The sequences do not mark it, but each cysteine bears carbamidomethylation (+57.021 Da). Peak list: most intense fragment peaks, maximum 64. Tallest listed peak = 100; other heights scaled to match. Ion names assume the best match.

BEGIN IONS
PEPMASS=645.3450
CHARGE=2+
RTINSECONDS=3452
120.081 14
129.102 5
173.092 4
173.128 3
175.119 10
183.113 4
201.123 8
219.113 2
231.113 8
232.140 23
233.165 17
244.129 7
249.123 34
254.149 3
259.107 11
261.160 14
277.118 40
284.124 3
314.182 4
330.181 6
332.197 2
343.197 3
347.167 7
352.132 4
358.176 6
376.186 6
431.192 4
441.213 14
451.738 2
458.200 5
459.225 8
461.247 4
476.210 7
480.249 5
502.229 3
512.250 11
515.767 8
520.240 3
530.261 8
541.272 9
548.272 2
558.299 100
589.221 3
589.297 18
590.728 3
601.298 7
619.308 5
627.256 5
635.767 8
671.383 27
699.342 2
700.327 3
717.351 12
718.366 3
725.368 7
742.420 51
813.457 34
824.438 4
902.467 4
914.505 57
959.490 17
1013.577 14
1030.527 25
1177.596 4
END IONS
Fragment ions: {"y1": 175.12, "y4": 461.25, "y5": 558.30, "y6": 671.38, "y7": 742.42, "y8": 813.46, "y9": 914.51, "y10": 1013.58, "b2": 277.12, "b3": 376.19, "b5": 548.27, "b6": 619.31, "y5-NH3": 541.27, "b2-H2O": 259.11, "b3-H2O": 358.18, "b4-H2O": 459.23, "b5-H2O": 530.26, "b6-H2O": 601.30, "a2": 249.12, "internal-TA": 173.09, "internal-VT-CO": 173.13, "internal-VT-H2O": 183.11, "internal-VT": 201.12, "internal-TAA": 244.13, "internal-VTAA": 343.20, "Imm-F": 120.08}
Top hit: EFVTAAIPASQR
Match probability: 99%
Modifications: none; Molecular formula: C57H92N16O18; Monoisotopic mass: 1288.6776 Da; Precursor error: -1.6 ppm; Protein: Argininosuccinate synthase (A0A0F7SMM1); Residues: 336-347; Order taken from the database: E1-F2, A9-Q11

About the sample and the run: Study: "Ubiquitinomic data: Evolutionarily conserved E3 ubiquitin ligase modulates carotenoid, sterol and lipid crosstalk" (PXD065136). The origin of the sample is Phaffia rhodozyma. Recorded for this sample: strain: CBS 6938; genotype: wild type; material: cells; time: 12 h culture; extract: K-ε-GG ubiquitin remnant peptide enrichment. Proteins were cut into peptides with trypsin. Fragmentation was carried out by HCD, with Q Exactive HF-X as the instrument.